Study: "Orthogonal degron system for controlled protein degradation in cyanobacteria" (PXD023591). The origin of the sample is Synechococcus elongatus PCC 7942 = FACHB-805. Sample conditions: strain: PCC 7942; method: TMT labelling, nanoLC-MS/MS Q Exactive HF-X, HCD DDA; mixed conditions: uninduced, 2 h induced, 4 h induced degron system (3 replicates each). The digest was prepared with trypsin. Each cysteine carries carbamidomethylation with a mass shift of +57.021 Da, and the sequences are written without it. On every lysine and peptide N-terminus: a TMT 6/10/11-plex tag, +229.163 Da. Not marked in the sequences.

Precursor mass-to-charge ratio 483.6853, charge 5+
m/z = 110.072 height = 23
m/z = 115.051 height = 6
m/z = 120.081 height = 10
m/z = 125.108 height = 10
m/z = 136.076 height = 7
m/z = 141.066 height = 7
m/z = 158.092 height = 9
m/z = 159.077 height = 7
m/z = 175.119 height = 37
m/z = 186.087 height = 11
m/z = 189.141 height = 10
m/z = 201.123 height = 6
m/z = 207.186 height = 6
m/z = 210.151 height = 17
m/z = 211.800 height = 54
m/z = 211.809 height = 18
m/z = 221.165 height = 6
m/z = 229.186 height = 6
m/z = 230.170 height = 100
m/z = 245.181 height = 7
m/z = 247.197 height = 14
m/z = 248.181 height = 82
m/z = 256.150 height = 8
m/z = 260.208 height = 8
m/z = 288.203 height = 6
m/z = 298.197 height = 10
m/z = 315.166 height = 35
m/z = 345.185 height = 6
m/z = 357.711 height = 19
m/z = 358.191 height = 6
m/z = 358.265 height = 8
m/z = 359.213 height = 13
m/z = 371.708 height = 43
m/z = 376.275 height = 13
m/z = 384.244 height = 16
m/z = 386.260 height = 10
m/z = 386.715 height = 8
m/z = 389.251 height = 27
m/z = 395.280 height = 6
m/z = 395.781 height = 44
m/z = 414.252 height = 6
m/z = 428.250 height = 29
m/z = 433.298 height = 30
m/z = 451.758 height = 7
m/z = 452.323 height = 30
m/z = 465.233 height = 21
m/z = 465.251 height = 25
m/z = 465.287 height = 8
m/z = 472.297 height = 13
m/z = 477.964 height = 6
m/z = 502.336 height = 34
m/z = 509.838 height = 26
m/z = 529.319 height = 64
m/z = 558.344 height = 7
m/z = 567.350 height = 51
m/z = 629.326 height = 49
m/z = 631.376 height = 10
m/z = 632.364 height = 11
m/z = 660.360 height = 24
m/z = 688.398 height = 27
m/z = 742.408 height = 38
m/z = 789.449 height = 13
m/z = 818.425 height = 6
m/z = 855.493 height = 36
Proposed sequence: HFDILLAGGQDDLKGK
How sure: almost certain, 99%
Share of listed intensity explained: 47%
Organism: Synechococcus elongatus
Neutral mass: 2413.390 Da
Order not shown by the fragments: H1-D3, L6-A7
Assigned peaks: 230.17 = intact tag, 567.35 = y(6)(2+), 629.33 = b(3), 395.78 = y(3)(2+), 371.71 = b(4)(2+), 742.41 = b(4), 855.49 = b(5), 315.17 = b(3)(2+), 433.30 = y(2), 452.32 = y(4)(2+), 428.25 = b(5)(2+), 688.40 = y(9)(2+), 509.84 = y(5)(2+), 110.07 = Imm-H, 376.28 = y(1), 186.09 = int AGG, 120.08 = Imm-F, 631.38 = y(7)(2+), 358.27 = y(1)-18